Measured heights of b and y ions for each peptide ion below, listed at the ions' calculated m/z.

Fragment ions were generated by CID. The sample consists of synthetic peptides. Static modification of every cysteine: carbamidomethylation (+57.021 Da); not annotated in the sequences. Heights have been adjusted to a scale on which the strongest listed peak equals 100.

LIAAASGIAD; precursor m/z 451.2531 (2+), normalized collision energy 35
134.045 [7] y1 / 205.082 [1] y2 / 227.175 [6] b2 /
298.213 [23] b3 / 318.166 [8] y3 / 369.250 [4] b4 /
375.187 [2] y4 / 440.287 [5] b5 / 462.219 [1] y5 /
527.319 [2] b6 / 533.257 [2] y6 / 584.340 [6] b7 /
604.294 [100] y7 / 675.331 [16] y8 / 697.424 [1] b8 /
768.461 [33] b9 / 788.415 [16] y9

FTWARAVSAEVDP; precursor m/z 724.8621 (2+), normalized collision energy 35
231.098 [5] y2 / 249.123 [1] b2 / 330.166 [1] y3 /
367.193 [1] b6^2 / 435.203 [1] b3 / 459.209 [5] y4 /
460.243 [1] b8^2 / 472.246 [1] y9^2 / 506.240 [1] b4 /
530.246 [2] y5 / 560.283 [12] b10^2 / 600.804 [4] y11^2 /
609.817 [10] b11^2 / 617.278 [10] y6 / 651.328 [3] y12^2 /
662.341 [4] b5 / 667.330 [100] b12^2 / 716.346 [8] y7 /
733.378 [1] b6 / 787.383 [1] y8 / 832.446 [25] b7 /
919.478 [6] b8 / 943.484 [1] y9 / 990.516 [18] b9 /
1014.521 [1] y10 / 1119.558 [7] b10 / 1200.601 [1] y11 /
1218.627 [24] b11 / 1301.648 [1] y12 / 1333.654 [13] b12

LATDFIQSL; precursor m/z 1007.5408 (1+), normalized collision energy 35
347.193 [6] y3 / 401.203 [4] b4 / 460.277 [7] y4 /
548.271 [31] b5 / 607.345 [10] y5 / 661.356 [91] b6 /
722.372 [3] y6 / 789.414 [100] b7 / 823.420 [17] y7 /
876.446 [95] b8 / 894.457 [11] y8

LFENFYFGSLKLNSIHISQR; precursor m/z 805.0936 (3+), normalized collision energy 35
252.150 [1] y4^2 / 261.160 [8] b2 / 303.178 [1] y2 /
320.680 [3] y5^2 / 377.222 [3] y6^2 / 390.202 [9] b3 /
390.210 [9] y3 / 503.294 [9] y4 / 504.245 [6] b4 /
534.301 [4] y9^2 / 598.349 [11] y10^2 / 640.353 [20] y5 /
651.314 [8] b5 / 654.891 [3] y11^2 / 698.407 [11] y12^2 /
726.918 [37] y13^2 / 730.385 [8] b12^2 / 753.437 [5] y6 /
787.406 [29] b13^2 / 814.377 [2] b6 / 830.922 [1] b14^2 /
840.469 [10] y7 / 881.984 [85] y15^2 / 887.464 [4] b15^2 /
954.512 [7] y8 / 955.994 [36] b16^2 / 961.445 [8] b7 /
1012.536 [57] b17^2 / 1012.539 [57] y17^2 / 1018.467 [3] b8 /
1056.052 [3] b18^2 / 1067.596 [11] y9 / 1077.061 [100] y18^2 /
1105.499 [2] b9 / 1120.081 [4] b19^2 / 1195.691 [2] y10 /
1218.583 [1] b10 / 1308.775 [1] y11 / 1346.678 [1] b11 /
1395.807 [1] y12 / 1452.828 [1] y13 / 1459.762 [1] b12 /
1599.897 [1] y14 / 1660.837 [1] b14 / 1773.921 [1] b15

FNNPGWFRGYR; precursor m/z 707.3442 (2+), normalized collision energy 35
262.119 [22] b2 / 338.182 [3] y2 / 376.162 [8] b3 /
395.204 [27] y3 / 442.730 [2] y6^2 / 471.241 [1] y7^2 /
473.214 [1] b4 / 519.767 [100] y8^2 / 530.236 [3] b5 /
538.757 [2] b9^2 / 551.305 [12] y4 / 576.789 [37] y9^2 /
620.288 [3] b10^2 / 633.810 [16] y10^2 / 698.373 [99] y5 /
716.315 [2] b6 / 863.383 [3] b7 / 884.453 [2] y6 /
941.474 [5] y7 / 1019.485 [18] b8 / 1038.527 [12] y8 /
1076.506 [4] b9 / 1152.570 [2] y9 / 1239.569 [35] b10 /
1266.613 [1] y10

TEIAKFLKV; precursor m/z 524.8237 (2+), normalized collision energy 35
231.098 [100] b2 / 246.181 [25] y2 / 272.160 [1] b5^2 /
317.718 [2] y5^2 / 344.182 [24] b3 / 353.237 [2] y6^2 /
359.265 [4] y3 / 402.237 [19] b7^2 / 409.779 [59] y7^2 /
415.219 [11] b4 / 466.284 [68] b8^2 / 474.300 [11] y8^2 /
506.334 [39] y4 / 543.314 [4] b5 / 634.429 [21] y5 /
690.382 [7] b6 / 705.466 [64] y6 / 803.466 [74] b7 /
818.550 [77] y7 / 931.561 [11] b8 / 947.592 [1] y8

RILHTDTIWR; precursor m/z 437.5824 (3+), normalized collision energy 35
175.119 [10] y1 / 181.103 [1] y2^2 / 237.645 [1] y3^2 /
260.671 [69] b4^2 / 270.192 [4] b2 / 288.169 [32] y4^2 /
311.195 [60] b5^2 / 361.198 [31] y2 / 368.709 [95] b6^2 /
383.277 [57] b3 / 396.206 [24] y6^2 / 419.233 [30] b7^2 /
464.735 [5] y7^2 / 474.282 [27] y3 / 520.335 [79] b4 /
521.277 [22] y8^2 / 568.814 [4] b9^2 / 575.330 [100] y4 /
577.819 [7] y9^2 / 621.383 [2] b5 / 690.357 [63] y5 /
736.410 [2] b6 / 791.405 [47] y6 / 837.458 [1] b7 /
928.464 [1] y7 / 950.542 [2] b8 / 1041.548 [1] y8

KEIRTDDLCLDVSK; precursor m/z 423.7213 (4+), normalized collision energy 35
147.113 [25] y1 / 167.110 [2] y3^2 / 186.118 [4] b3^2 /
210.131 [1] b5^3 / 224.624 [3] y4^2 / 234.145 [10] y2 /
248.473 [1] b6^3 / 258.145 [2] b2 / 264.169 [1] b4^2 /
281.166 [8] y5^2 / 286.815 [1] b7^3 / 314.692 [3] b5^2 /
324.510 [4] b8^3 / 333.213 [19] y3 / 361.181 [15] y6^2 /
371.229 [3] b3 / 372.206 [7] b6^2 / 377.854 [30] b9^3 /
415.548 [86] b10^3 / 417.723 [29] y7^2 / 429.719 [22] b7^2 /
441.219 [4] y11^3 / 448.240 [43] y4 / 475.237 [3] y8^2 /
478.913 [5] y12^3 / 486.261 [58] b8^2 / 515.924 [9] b13^3 /
527.330 [11] b4 / 561.324 [39] y5 / 566.277 [100] b9^2 /
583.274 [1] y10^2 / 622.819 [12] b10^2 / 628.378 [1] b5 /
661.324 [3] y11^2 / 680.332 [7] b11^2 / 721.355 [6] y6 /
729.867 [1] b12^2 / 743.405 [1] b6 / 773.383 [1] b13^2 /
782.388 [1] y13^2 / 834.439 [1] y7

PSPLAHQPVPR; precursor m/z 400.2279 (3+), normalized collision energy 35
175.119 [2] y1 / 185.092 [11] b2 / 186.124 [2] y3^2 /
234.650 [2] y4^2 / 272.172 [3] y2 / 282.145 [1] b3 /
298.679 [2] y5^2 / 302.166 [2] b6^2 / 366.195 [24] b7^2 /
367.209 [3] y6^2 / 371.240 [3] y3 / 402.727 [1] y7^2 /
459.269 [3] y8^2 / 464.256 [1] b9^2 / 466.266 [1] b5 /
468.293 [18] y4 / 507.796 [100] y9^2 / 551.312 [16] y10^2 /
596.352 [3] y5 / 603.325 [4] b6 / 731.383 [1] b7 /
733.410 [1] y6 / 804.448 [1] y7 / 828.436 [1] b8 /
917.532 [1] y8 / 927.505 [1] b9

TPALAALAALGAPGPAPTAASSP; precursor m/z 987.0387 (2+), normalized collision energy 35
290.135 [1] y3 / 361.172 [1] y4 / 383.229 [1] b4 /
432.209 [1] y5 / 454.266 [1] b5 / 525.303 [1] b6 /
533.257 [1] y6 / 630.309 [3] y7 / 638.387 [2] b7 /
701.346 [1] y8 / 709.424 [3] b8 / 780.461 [9] b9 /
798.399 [3] y9 / 855.421 [2] y10 / 893.545 [28] b10 /
950.567 [13] b11 / 952.473 [100] y11 / 1021.604 [96] b12 /
1023.511 [10] y12 / 1080.532 [24] y13 / 1118.657 [1] b13 /
1175.678 [2] b14 / 1193.616 [7] y14 / 1264.653 [4] y15 /
1335.690 [3] y16 / 1343.768 [10] b16 / 1448.774 [1] y17 /
1519.812 [1] y18 / 1541.869 [1] b18 / 1590.849 [1] y19 /
1612.906 [2] b19 / 1683.943 [2] b20 / 1703.933 [1] y20 /
1770.975 [1] b21 / 1858.007 [1] b22